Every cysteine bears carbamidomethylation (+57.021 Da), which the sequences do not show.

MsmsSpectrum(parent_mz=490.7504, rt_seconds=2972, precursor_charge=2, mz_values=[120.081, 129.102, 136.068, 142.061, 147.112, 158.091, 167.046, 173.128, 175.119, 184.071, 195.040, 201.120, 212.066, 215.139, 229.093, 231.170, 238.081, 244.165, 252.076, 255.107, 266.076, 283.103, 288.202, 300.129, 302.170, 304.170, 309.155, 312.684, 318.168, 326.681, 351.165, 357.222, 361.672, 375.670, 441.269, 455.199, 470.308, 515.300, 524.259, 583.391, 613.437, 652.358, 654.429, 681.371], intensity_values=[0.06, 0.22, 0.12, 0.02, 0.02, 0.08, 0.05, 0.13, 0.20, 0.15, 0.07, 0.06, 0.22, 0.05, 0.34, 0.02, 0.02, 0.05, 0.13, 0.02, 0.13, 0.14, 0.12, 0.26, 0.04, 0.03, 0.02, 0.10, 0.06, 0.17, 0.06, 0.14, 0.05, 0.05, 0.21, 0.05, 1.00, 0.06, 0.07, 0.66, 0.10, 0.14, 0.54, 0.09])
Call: NNAIIS[Phospho]LR
Estimated probability: 99%
Lower-ranked matches: none close
Monoisotopic mass: 979.4852 Da
Cleavages seen: 5 of 7
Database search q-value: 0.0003
Measured neutral mass: 979.486 Da
Order taken from the database: none
Peak assignments: 158.091 [y1-NH3] | 175.119 [y1] | 212.066 [b2-NH3] | 229.093 [b2] | 283.103 [b3-NH3] | 288.202 [y2] | 300.129 [b3] | 357.222 [y3-H3PO4] | 455.199 [y3] | 470.308 [y4-H3PO4] | 583.391 [y5-H3PO4] | 654.429 [y6-H3PO4] | 681.371 [y5]

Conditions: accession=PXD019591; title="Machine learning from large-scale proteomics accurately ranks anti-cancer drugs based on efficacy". Sample origin: Homo sapiens. Sample details: material: cancer cell line. enzyme=trypsin. The measurements were made on Q Exactive Plus.